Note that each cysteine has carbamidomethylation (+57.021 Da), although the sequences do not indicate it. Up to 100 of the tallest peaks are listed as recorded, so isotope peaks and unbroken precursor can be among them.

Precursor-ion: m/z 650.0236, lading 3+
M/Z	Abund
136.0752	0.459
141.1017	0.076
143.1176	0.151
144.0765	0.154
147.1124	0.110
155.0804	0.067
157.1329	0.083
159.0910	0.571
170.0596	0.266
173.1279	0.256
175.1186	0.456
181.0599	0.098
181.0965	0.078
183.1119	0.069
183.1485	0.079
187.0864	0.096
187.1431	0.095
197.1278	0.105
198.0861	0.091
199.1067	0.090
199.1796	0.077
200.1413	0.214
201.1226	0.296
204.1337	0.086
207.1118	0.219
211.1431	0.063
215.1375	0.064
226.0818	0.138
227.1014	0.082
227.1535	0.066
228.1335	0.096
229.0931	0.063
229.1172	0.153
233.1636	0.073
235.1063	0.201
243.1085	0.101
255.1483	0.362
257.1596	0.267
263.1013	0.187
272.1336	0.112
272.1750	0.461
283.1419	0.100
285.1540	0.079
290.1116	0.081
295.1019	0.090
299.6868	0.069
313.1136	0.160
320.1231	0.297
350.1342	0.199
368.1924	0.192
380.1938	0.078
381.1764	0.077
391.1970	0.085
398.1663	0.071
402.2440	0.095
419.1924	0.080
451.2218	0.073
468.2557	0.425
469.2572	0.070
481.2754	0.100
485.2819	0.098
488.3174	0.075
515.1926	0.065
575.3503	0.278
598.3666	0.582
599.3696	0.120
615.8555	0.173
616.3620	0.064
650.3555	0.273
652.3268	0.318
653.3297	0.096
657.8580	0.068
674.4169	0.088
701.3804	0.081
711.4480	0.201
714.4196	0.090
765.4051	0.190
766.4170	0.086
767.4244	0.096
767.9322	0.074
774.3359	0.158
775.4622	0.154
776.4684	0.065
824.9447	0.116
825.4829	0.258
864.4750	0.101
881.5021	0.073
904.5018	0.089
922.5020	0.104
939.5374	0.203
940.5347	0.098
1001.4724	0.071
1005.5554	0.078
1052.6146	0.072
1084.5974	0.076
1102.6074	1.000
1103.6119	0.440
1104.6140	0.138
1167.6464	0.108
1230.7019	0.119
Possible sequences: {"WLDFGVKPTETVSSLLR": "99%"}
Modifications: none
Theoretical neutral mass: 1947.0466 Da
Precursor mass error: +1.2 ppm
Explained intensity: 30%
Cleavages seen: 10 of 16
Source protein: Small ribosomal subunit protein bS16c (rps16, Q5D704)
Location: 56-72
Organism: Phaeodactylum tricornutum
Residues the ladder does not order: W1-L2, D3-V6, S14-L16
Fragment assignments: 175.1186: y1; 488.3174: y4; 575.3503: y5; 674.4169: y6; 775.4622: y7; 904.5018: y8; 1005.5554: y9; 1102.6074: y10; 1230.7019: y11; 615.8555: y11++; 824.9447: y15++; 1084.5974: y10-H2O; 272.1750: a2; 320.1231: internal DFG; 419.1924: internal DFGV; 159.0910: immonium W; 616.3620: y11++ iso1; 776.4684: y7 iso1; 1103.6119: y10 iso1; 1104.6140: y10 iso2

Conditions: Sample species: Phaeodactylum tricornutum. The sample: material: cells. Proteolysis: trypsin. What were the spectra measured on? Q Exactive Plus.